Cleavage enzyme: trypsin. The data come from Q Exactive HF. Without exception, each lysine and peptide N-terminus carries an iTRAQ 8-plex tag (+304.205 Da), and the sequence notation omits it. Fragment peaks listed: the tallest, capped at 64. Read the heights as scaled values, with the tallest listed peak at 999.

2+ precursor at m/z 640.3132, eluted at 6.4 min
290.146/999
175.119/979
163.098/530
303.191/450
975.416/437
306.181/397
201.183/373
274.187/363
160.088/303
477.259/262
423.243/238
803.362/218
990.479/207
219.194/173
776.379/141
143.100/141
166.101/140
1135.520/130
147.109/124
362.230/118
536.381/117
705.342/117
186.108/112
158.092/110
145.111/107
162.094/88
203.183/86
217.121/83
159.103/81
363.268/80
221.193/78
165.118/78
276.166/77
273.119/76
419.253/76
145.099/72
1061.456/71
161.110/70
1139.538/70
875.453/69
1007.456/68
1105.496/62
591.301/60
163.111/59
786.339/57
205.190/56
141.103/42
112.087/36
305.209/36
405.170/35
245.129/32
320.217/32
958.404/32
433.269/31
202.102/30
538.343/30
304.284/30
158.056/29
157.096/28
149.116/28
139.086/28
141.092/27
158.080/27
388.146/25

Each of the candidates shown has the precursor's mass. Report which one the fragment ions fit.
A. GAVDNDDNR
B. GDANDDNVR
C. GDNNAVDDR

GDNNAVDDR, choice C. Matched b and y ions: 4 for A, 6 for B and 12 for C.

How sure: 0.99
Interpreted peaks:
- y1+, 175.119
- y2+, 290.146
- y3+, 405.170
- y7+, 803.362
- b1+, 362.230
- b2+, 477.259
- b3+, 591.301
- b4+, 705.342
- b5+, 776.379
- b6+, 875.453
- b7+, 990.479
- b8+, 1105.496
- y1-NH3+, 158.092
- y2-NH3+, 273.119
- y3-NH3+, 388.146
- y7-NH3+, 786.339
- immonium R-NH3, 112.087
- tag ion, 305.209